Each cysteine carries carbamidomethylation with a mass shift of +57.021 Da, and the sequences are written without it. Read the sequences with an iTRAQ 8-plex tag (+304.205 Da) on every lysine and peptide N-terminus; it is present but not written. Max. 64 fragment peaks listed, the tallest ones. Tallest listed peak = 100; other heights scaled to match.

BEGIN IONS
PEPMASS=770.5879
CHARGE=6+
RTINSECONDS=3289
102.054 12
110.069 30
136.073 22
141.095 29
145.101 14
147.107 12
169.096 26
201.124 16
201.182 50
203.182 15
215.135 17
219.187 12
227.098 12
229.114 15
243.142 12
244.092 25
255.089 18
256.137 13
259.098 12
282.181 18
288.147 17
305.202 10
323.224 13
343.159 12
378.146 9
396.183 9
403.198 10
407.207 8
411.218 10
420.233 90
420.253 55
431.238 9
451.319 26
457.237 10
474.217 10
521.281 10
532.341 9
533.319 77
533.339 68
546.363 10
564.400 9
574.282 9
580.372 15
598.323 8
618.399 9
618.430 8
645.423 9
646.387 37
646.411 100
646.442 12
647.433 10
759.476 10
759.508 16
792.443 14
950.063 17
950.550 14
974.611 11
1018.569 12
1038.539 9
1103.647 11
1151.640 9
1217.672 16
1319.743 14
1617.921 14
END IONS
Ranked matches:
1) DIIISGAENISSVEIENVMYTHPAILEASVVARPDEK, probability 0.90
Formula: C189[13C]14H333N51[15N]2O66S; Calculated mass: 4617.4461 Da; Error: +8.1 ppm; Backbone bonds with an ion: 9 of 36; Order taken from the database: I4-N9, I10-T21, P23-I25, L26-R33, P34-E36
Peaks accounted for:
646.411,b3
420.233,b1
533.319,b2
110.069,imm. H
451.319,y1
136.073,imm. Y
282.181,internal-PAI
950.063,y15^2
1217.672,b9
792.443,y4
1617.921,y12
102.054,imm. E
343.159,internal-ENV
1018.569,y16^2
407.207,internal-THPA

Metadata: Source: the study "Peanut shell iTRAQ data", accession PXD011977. The origin of the sample is Arachis hypogaea. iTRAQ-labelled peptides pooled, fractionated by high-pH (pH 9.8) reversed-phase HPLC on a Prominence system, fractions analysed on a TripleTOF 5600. Sample conditions: run type: fraction series; material: shell; extract: high-pH reversed-phase peptide fraction; itraq channels: mixed treatment conditions. Cleaved with trypsin. Spectra were acquired on TripleTOF 5600.